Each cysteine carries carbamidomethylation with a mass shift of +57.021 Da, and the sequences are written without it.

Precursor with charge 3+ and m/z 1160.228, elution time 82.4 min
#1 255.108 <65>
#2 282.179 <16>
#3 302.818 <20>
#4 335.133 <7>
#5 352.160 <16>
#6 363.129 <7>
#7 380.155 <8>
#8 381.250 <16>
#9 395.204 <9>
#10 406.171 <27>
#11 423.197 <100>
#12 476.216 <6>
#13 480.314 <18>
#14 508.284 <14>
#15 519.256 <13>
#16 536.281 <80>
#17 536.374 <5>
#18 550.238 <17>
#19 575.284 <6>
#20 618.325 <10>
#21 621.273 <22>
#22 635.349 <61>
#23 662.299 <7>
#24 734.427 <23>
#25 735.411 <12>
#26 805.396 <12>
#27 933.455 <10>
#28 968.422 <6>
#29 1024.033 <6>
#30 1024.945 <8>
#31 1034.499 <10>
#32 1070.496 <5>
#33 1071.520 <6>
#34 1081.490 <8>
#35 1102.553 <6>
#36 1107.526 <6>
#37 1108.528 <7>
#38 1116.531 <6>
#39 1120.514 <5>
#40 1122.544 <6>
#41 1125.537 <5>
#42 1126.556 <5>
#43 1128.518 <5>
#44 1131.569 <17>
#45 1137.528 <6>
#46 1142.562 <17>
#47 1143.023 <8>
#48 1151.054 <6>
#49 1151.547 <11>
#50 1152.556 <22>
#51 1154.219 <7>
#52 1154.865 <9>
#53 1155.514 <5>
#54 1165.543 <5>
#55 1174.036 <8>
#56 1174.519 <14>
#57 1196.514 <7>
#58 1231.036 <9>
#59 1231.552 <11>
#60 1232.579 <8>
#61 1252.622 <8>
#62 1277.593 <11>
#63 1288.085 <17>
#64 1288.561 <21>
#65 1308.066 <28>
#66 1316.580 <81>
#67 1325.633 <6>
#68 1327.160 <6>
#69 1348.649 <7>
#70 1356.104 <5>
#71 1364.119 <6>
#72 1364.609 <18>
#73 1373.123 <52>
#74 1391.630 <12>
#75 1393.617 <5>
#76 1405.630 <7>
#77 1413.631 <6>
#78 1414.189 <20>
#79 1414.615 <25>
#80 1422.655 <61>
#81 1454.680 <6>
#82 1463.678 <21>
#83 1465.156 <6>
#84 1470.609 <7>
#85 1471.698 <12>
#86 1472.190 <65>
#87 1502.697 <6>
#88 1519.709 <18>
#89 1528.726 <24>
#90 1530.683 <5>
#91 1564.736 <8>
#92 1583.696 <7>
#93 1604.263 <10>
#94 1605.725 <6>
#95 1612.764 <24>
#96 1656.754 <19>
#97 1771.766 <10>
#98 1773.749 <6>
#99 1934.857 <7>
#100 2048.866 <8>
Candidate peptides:
* [Delta:H(2)C(2)]-NNPAIVVIGNNGQINYDHQNDGATQALASCQR (prob. 75%)
Assigned peaks: 255.108 [b2], 282.179 [int(PAI)], 335.133 [b3-NH3], 352.160 [b3], 381.250 [int(PAIV)], 395.204 [a4], 406.171 [b4-NH3], 423.197 [b4], 480.314 [int(PAIVV)], 508.284 [a5], 519.256 [b5-NH3], 536.281 [b5], 550.238 [y4], 618.325 [b6-NH3], 621.273 [y5], 635.349 [b6], 734.427 [b7], 805.396 [y7], 933.455 [y8], 1024.945 [y18^2], 1034.499 [y9], 1081.490 [y19^2], 1154.219 [precursor-H2O^3], 1174.036 [y21^2], 1231.036 [y22^2], 1277.593 [y12], 1288.085 [y23^2], 1308.066 [y24-NH3^2], 1316.580 [y24^2], 1364.119 [y25-H2O^2], 1364.609 [y25-NH3^2], 1373.123 [y25^2], 1391.630 [y13], 1413.631 [y26-H2O^2], 1422.655 [y26^2], 1463.678 [y27-NH3^2], 1472.190 [y27^2], 1519.709 [y14], 1528.726 [y28^2], 1604.263 [y30-NH3^2], 1612.764 [y30^2], 1656.754 [y15], 1771.766 [y16], 1934.857 [y17], 2048.866 [y18]

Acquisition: Sample origin: Mus musculus. Sample conditions: strain: C57BL/6; material: jejunum enterocytes. Protein digestion was performed with trypsin. Fragmentation technique: HCD.